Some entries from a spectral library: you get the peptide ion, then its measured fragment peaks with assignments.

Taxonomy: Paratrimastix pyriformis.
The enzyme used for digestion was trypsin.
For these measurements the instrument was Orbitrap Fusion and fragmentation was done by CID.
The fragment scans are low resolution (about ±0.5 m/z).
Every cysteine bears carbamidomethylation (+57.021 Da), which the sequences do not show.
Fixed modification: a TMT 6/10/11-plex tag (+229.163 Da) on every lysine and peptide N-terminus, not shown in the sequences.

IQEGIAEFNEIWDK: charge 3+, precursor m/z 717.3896
244.10 0.01
262.12 0.01
313.26 0.03
339.23 0.02
376.31 0.16 y1
391.22 0.04
395.76 0.03 y4²⁺
421.28 0.02
459.32 0.02
471.43 0.02 b2
473.22 0.04
485.76 0.05 b7²⁺
491.31 0.33 y2
492.26 0.03 y2 iso1
504.12 0.02
517.38 0.02
559.16 0.05
562.36 0.02
590.99 0.07 y7²⁺
616.38 0.03 b9²⁺
617.60 0.01
641.45 0.01
655.29 0.03 y8²⁺
656.14 0.02
659.34 0.12 y3-H2O
668.31 0.03
671.92 0.03 b10-H2O²⁺
676.19 0.02
677.31 0.71 y3
678.45 0.11 y3 iso1
680.97 1.00 b10²⁺
689.31 0.01
690.93 0.01
699.23 0.05
704.18 0.02
705.47 0.06
706.15 0.03
708.45 0.02
711.55 0.02 parent-H2O³⁺
728.04 0.02
728.82 0.04
737.52 0.43 b11²⁺
763.16 0.03
768.99 0.02
770.49 0.12 b5
772.50 0.02
790.54 0.13 y4
799.13 0.03
821.80 0.04
830.45 0.31 b12²⁺
832.41 0.01
841.50 0.09 b6
867.73 0.04
868.60 0.02
888.01 0.06 b13²⁺
896.46 0.01
919.54 0.03 y5
970.70 0.20 b7
978.05 0.02
1033.89 0.02
1117.64 0.09 b8
1118.63 0.02 b8 iso1
1360.84 0.05 b10
1473.86 0.04 b11
Probability: 99%

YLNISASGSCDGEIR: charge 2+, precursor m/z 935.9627
288.32 0.24 y2
365.25 0.12 a1
393.34 0.31 b1
474.30 0.81 y4
478.48 0.10 a2
506.34 0.29 b2
575.53 0.07
589.12 0.08
592.54 0.07 a3
600.23 0.07
620.36 0.58 b3
705.16 0.08
732.32 0.07 y6-NH3
733.38 0.47 b4
745.87 0.07
767.98 0.07
819.45 0.10 y7-NH3
820.61 0.20 b5
827.15 0.08
836.32 0.09 y7
856.34 0.08
869.59 0.07
873.32 0.12
874.45 0.10
878.73 0.10
883.22 0.10
887.76 0.07
890.56 0.08
891.46 0.19 b6
893.29 0.17 y8
894.64 0.09
900.72 0.10
903.32 0.09
904.10 0.20
905.06 0.14
908.55 0.12
913.77 0.29
914.53 0.22
915.88 0.10
917.37 0.13
918.08 0.21
924.00 0.07
927.09 0.77 parent-H2O²⁺
928.04 0.14
978.49 0.08 b7
980.33 0.17 y9
1035.57 0.16 b8
1051.51 0.25 y10
1120.44 0.11 y11-H2O
1138.49 0.62 y11
1139.55 0.15 y11 iso1
1251.59 0.26 y12
1282.98 0.07
1365.65 0.37 y13
1397.71 1.00 b11
1398.60 0.18 b11 iso1
1454.79 0.08 b12
1478.81 0.36 y14
1583.77 0.31 b13
1641.92 0.13
1696.64 0.14
1714.06 0.15
1715.91 0.32
1716.86 0.25
Probability: 99%